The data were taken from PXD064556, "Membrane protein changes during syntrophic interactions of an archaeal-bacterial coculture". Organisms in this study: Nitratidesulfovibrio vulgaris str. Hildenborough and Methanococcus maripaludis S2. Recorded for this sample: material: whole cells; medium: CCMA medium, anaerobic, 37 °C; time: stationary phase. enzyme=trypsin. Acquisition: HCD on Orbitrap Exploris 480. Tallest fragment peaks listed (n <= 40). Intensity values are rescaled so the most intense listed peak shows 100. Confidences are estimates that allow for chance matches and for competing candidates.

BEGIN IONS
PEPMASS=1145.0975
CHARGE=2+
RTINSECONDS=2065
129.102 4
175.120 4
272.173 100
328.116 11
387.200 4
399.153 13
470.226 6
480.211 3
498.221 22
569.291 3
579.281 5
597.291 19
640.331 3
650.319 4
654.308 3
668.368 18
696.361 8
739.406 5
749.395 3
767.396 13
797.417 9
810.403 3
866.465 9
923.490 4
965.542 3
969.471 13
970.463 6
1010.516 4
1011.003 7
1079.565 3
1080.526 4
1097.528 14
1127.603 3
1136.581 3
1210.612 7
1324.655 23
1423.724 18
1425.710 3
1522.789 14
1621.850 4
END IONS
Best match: LGVPDDAVVVNIQGDEPALDPR
Certainty: confident, 99%
Modified residues: none; Molecular formula: C99H161N27O35; Theoretical neutral mass: 2288.1648 Da; Precursor mass error: +6.8 ppm; Intensity explained: 80%; Bond coverage: 13 of 21; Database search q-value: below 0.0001; Protein's organism: Nitratidesulfovibrio vulgaris; Measured neutral mass: 2288.180 Da
Assignments:
- y1, 175.120
- y2, 272.173
- PDD internal, 328.116
- y3, 387.200
- PDDA internal, 399.153
- PDDAV internal, 498.221
- b6-18, 579.281
- b6, 597.291
- b7-18, 650.319
- a8, 739.406
- b8, 767.396
- y7, 797.417
- b9, 866.465
- b10, 965.542
- y9, 969.471
- y19^2, 1010.516
- y10, 1097.528
- prec-17^2, 1136.581
- y11, 1210.612
- y12, 1324.655
- y13, 1423.724
- y14, 1522.789
- y15, 1621.850